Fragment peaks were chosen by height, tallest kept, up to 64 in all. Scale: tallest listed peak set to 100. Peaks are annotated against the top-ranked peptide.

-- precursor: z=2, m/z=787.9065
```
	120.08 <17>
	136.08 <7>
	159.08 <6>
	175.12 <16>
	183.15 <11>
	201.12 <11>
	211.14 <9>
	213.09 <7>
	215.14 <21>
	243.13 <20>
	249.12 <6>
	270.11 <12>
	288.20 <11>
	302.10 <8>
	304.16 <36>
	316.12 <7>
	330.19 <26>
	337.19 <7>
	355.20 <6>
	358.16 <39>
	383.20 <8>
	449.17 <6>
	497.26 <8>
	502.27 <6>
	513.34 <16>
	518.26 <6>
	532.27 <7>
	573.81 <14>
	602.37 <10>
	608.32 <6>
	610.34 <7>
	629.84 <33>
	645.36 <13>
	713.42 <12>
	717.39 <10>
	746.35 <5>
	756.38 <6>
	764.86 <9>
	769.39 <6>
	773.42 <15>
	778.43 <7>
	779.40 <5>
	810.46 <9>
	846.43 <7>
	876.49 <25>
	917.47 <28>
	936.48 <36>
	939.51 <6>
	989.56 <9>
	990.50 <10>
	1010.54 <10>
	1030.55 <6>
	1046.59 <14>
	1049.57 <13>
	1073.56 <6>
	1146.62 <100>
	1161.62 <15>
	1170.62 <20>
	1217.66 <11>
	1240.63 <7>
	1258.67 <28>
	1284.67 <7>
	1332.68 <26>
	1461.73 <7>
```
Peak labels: 1146.62: y9 | 358.16: b3 | 304.16: y2 | 936.48: y7 | 1332.68: y11 | 215.14: a2 | 243.13: b2 | 175.12: y1 | 773.42: y6 | 573.81: y9 2+ | 645.36: y5 | 1049.57: y8 | 1217.66: y10 | 183.15: internal PL-CO | 211.14: internal PL | 136.08: immonium Y | 532.27: y4 | 316.12: internal EDA | 1461.73: y12 | 502.27: internal PLYQ | 779.40: p-NH3 2+
First choice: IEDAPLYQIIDER, 99%
Elemental formula: C70H111N17O24; Calculated mass: 1573.7988 Da; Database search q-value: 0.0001; Protein match: Protein Rv1367c (Rv1367c, P9WLZ3); Protein positions: 185-197; Organism: Mycobacterium tuberculosis; Neutral mass: 1573.798 Da; Order taken from the database: I10-D11
Another precursor seems to contribute: FGIPDGLYAEPVAVK (2+, m/z 788.42): 513.34: y5 | 713.42: y7 | 876.49: y8 | 1046.59: y10 | 1161.62: y11 | 1258.67: y12

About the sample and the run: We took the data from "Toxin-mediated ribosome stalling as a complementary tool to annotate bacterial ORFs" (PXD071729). Species: Mycobacterium tuberculosis H37Rv. Cleaved with trypsin. The instrument used was Orbitrap Eclipse.